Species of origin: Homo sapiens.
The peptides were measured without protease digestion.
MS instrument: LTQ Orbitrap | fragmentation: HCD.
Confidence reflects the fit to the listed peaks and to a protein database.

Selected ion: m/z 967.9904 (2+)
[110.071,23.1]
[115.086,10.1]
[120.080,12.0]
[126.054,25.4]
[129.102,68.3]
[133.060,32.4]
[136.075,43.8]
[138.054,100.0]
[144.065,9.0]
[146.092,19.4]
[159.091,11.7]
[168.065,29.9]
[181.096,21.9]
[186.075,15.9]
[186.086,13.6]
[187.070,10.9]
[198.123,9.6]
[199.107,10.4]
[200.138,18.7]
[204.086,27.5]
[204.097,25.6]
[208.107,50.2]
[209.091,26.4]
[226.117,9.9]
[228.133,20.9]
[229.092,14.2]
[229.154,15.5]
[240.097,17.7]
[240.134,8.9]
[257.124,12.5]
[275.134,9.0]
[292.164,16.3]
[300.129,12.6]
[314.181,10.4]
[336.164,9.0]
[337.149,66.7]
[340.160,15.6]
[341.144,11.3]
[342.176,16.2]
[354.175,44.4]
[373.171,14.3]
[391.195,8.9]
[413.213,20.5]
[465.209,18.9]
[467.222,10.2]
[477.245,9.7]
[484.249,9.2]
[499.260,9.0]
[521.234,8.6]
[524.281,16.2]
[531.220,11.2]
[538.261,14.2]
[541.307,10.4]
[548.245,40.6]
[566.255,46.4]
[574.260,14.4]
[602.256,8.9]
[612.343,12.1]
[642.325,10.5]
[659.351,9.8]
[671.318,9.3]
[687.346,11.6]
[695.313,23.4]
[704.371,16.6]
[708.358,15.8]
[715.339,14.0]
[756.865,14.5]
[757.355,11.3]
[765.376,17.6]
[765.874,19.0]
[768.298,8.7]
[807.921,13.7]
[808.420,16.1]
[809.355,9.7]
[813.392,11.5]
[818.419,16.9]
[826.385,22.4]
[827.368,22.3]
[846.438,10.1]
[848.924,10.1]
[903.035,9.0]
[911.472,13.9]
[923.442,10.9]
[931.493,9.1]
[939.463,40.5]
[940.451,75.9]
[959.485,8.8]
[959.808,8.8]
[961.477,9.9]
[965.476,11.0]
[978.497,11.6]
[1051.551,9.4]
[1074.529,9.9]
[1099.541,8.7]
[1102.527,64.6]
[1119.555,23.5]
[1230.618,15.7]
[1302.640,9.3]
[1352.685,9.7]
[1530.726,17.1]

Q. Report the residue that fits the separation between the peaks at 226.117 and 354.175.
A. Subtraction gives 128.058, which matches the residue mass of glutamine (Q) (128.059).

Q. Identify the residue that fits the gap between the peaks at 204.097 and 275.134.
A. The gap amounts to 71.037; the matching residue is alanine (A) at residue mass 71.037.

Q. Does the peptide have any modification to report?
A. No modifications to list.

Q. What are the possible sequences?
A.
1. QPQQTFNIYKANNIAAN	confident

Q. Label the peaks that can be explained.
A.
133.060	y1
204.097	y2
275.134	y3
687.346	y7
978.497	y9
1352.685	y12
226.117	b2
354.175	b3
186.086	y2-H2O
187.070	y2-NH3
257.124	y3-H2O
961.477	y9-NH3
208.107	b2-H2O
209.091	b2-NH3
336.164	b3-H2O
337.149	b3-NH3
465.209	b4-NH3
566.255	b5-NH3
826.385	b7-H2O
827.368	b7-NH3
939.463	b8-H2O
940.451	b8-NH3
1102.527	b9-H2O
1230.618	b10-H2O
1302.640	b11-NH3
708.358	b12-H2O²⁺
1530.726	b13-NH3
765.376	b13-H2O²⁺
765.874	b13-NH3²⁺
198.123	a2
200.138	int. KA
228.133	int. NI
229.092	int. NN
292.164	int. YK
300.129	int. ANN
314.181	int. KAN
342.176	int. NNI
391.195	int. NIY
413.213	int. ANNI
477.245	int. YKAN
538.261	int. FNIY
120.080	immonium F
136.075	immonium Y

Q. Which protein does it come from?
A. Stabilin-1 (STAB1, Q9NY15), residues 468 to 484.